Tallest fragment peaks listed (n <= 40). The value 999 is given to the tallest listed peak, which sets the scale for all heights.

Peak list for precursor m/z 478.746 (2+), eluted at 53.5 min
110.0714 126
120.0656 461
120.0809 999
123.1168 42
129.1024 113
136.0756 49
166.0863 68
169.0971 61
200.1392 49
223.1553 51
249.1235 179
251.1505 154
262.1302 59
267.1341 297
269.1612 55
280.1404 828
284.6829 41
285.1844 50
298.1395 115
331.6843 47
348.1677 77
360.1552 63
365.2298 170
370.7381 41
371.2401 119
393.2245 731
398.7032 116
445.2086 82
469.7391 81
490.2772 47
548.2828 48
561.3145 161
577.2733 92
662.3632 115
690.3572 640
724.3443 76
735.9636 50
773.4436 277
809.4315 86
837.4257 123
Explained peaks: [(120.07, "y1"), (267.13, "y2"), (280.14, "b3"), (393.22, "b4"), (490.28, "b5"), (561.31, "b6"), (690.36, "b7"), (837.43, "b8"), (249.12, "y2-18"), (398.70, "y7-18^2+"), (262.13, "b3-18"), (365.23, "a4"), (662.36, "a7"), (809.43, "a8"), (469.74, "precursor-18^2+"), (169.10, "int(PA)"), (223.16, "int(HL-28)"), (251.15, "int(HL)"), (298.14, "int(PAE)"), (445.21, "int(PAEF)"), (110.07, "Imm-H"), (120.08, "Imm-F")]
Candidate sequences:
- AAHLPAEFT: very high
PTMs: none
Molecular formula: C44H65N11O13
Calculated mass: 955.4763 Da
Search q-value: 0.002
Taxon: Homo sapiens
Measured neutral mass: 955.477 Da
Order taken from the database: A1-H3

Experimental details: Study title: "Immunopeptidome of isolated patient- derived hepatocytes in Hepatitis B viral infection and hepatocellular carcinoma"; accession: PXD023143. Source organism: Homo sapiens. Sample conditions: extract: HLA-I bound peptides (immunoprecipitation). No protease step here; the peptides were measured undigested. Run on Orbitrap Fusion Lumos, fragmented with HCD.